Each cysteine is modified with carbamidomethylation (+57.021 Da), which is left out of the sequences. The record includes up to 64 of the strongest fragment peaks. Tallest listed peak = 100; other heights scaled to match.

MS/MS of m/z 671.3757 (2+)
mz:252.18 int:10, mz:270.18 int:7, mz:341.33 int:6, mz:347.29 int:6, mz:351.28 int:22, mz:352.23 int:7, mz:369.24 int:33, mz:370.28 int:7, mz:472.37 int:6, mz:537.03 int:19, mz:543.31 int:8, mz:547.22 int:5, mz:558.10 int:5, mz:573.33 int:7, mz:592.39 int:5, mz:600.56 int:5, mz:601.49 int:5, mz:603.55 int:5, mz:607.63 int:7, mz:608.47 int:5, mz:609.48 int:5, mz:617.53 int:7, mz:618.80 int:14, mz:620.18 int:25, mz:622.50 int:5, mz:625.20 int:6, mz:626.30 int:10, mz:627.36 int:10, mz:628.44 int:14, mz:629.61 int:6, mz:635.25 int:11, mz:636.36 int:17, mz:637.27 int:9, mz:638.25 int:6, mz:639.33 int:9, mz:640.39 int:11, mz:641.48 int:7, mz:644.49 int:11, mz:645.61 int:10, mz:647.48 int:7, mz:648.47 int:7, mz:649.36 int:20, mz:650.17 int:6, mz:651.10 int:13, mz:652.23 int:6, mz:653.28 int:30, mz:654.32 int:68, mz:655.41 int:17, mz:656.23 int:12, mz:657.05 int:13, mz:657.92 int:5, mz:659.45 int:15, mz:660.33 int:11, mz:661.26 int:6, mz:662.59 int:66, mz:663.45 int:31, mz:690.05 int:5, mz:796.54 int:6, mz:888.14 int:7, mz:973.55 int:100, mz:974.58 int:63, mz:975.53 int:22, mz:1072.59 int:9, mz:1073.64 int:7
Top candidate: not identified
Neutral mass: 1340.737 Da

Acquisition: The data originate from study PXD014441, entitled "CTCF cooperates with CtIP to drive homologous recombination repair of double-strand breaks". The specimen is from Homo sapiens. Experimental condition: strain: HEK293T; material: cells; genotype: transient expression of SFB-tagged CTCF; treatment: untreated; dose: 0 Gy; extract: SFB tandem affinity pull-down (streptavidin, S-protein), in-gel trypsin digest. Proteolytic enzyme: trypsin. Fragmentation was carried out by CID, with Orbitrap Fusion Lumos as the instrument. Fragment tolerance: 0.5 m/z.